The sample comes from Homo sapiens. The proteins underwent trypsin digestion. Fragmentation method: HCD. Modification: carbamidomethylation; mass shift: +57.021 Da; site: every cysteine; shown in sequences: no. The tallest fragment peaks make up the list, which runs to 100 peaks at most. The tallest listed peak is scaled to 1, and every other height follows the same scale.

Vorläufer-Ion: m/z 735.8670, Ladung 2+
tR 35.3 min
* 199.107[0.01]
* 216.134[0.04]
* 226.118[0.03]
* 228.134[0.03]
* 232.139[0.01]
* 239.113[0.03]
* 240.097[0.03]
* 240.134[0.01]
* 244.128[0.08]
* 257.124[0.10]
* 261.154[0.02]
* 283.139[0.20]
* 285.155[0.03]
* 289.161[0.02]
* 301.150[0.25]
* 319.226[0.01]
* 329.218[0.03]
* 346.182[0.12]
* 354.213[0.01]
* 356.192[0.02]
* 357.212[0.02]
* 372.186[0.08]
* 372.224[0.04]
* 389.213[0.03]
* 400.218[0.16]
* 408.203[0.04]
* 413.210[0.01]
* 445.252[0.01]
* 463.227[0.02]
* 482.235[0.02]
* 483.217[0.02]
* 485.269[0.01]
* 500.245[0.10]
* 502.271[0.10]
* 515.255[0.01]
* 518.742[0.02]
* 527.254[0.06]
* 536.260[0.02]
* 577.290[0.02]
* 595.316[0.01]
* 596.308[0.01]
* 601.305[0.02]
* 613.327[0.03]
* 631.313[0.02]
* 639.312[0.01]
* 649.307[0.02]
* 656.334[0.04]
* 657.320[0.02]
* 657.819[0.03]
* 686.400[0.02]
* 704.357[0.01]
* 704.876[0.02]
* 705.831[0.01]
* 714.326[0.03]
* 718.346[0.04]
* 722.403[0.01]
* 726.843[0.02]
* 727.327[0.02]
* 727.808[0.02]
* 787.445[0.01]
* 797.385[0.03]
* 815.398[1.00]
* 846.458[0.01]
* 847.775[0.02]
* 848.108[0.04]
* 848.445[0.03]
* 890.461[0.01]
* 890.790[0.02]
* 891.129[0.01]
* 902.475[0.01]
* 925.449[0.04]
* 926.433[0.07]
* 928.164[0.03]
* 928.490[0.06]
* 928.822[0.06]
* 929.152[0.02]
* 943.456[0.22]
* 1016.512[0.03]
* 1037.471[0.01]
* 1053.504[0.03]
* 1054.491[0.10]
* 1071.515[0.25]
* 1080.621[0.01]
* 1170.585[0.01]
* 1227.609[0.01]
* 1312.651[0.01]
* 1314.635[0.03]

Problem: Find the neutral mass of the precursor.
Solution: First m/z − 1.00728, then × 2: 1469.719 Da.

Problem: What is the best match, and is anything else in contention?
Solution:
1) (carb)-LSGVQQPSEGVGGGR (high, 99%)

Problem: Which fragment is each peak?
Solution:
ion	m/z
y_2	232.139
y_3	289.161
y_4	346.182
y_5	445.252
y_6	502.271
y_7	631.313
y_8	718.346
y_9	815.398
y_9++	408.203
y_10	943.456
y_11	1071.515
y_11++	536.260
y_12	1170.585
y_13	1227.609
y_14	1314.635
y_14++	657.819
b_2	244.128
b_3	301.150
b_4	400.218
b_6	656.334
y_9-H2O	797.385
y_10-H2O	925.449
y_10-NH3	926.433
y_10-H2O++	463.227
y_11-H2O	1053.504
y_11-NH3	1054.491
y_11-H2O++	527.254
y_14-NH3++	649.307
b_2-H2O	226.118
b_3-H2O	283.139
b_6-NH3	639.312
a_2	216.134
a_4	372.224
int(VQ)	228.134
int(QQ)	257.124
int(GVQ)	285.155
int(VQQ)	356.192
int(SGVQ)	372.186
int(GVQQ)	413.210

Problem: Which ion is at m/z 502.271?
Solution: The ion y_6 gives the peak at m/z 502.271; it corresponds to the last 6 residues (GVGGGR), charge 1+.